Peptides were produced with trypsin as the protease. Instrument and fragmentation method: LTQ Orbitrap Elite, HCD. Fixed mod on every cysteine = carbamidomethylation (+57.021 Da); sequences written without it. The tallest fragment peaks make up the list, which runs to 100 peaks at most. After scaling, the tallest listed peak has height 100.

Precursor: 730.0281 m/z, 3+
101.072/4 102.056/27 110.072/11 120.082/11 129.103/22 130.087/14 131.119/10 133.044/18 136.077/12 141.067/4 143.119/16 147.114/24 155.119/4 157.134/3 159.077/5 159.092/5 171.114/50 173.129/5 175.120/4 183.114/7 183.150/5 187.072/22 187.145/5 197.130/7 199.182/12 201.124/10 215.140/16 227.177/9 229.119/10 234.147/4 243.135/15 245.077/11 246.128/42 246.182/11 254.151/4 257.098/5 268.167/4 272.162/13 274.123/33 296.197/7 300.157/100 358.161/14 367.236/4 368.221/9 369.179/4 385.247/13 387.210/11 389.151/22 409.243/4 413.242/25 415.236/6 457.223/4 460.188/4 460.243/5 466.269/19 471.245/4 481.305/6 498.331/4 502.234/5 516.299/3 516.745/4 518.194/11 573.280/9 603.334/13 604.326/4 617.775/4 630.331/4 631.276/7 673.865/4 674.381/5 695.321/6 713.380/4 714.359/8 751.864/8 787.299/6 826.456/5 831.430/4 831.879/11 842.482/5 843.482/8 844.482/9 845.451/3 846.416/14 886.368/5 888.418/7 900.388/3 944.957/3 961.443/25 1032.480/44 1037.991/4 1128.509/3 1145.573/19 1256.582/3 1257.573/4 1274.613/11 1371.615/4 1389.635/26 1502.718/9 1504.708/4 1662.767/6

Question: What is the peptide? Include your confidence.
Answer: IGELLCLDELADDQHGYVK
ID confidence: confident

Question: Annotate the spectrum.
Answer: Q immonium = 101.07, E immonium = 102.06, H immonium = 110.07, y1-H2O+ = 129.10, y1-NH3+ = 130.09, C(cam) immonium = 133.04, Y immonium = 136.08, a2+ = 143.12, y1+ = 147.11, GE-CO internal = 159.08, b2+ = 171.11, GE internal = 187.07, LL-CO internal = 199.18, LD-CO internal = 201.12, EL-CO internal = 215.14, LL internal = 227.18, LD internal = 229.12, EL internal = 243.14, DE internal = 245.08, LC-CO internal = 246.13, y2+ = 246.18, a3+ = 272.16, LC internal = 274.12, b3+ = 300.16, LDE internal = 358.16, a4+ = 385.25, LLC internal = 387.21, CLD internal = 389.15, y3+ = 409.24, b4+ = 413.24, HGYV internal = 457.22, y4+ = 466.27, LDEL internal = 471.25, LCLD internal = 502.23, y9++ = 516.75, CLDE internal = 518.19, y10++ = 573.28, y5+ = 603.33, y12++ = 695.32, y6-NH3+ = 714.36, y13++ = 751.86, y14++ = 831.88, y7+ = 846.42, y15++ = 888.42, y16++ = 944.96, y8+ = 961.44, y9+ = 1032.48, y18++ = 1037.99, y10+ = 1145.57, y11-NH3+ = 1257.57, y11+ = 1274.61, y12-H2O+ = 1371.62, y12+ = 1389.64, y13+ = 1502.72

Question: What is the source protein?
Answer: Multiple drug resistance-associated protein-like transporter 1 (MLT1, Q5A762), residues 621 to 639.

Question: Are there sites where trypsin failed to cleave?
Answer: No site was missed.

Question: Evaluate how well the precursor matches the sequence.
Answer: A theoretical m/z of 730.0245 puts the error at +4.9 ppm.

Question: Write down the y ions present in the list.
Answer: y1, y2, y3, y4, y5, y7, y8, y9, y10, y11, y12, y13, y14, y15, y16 and y18.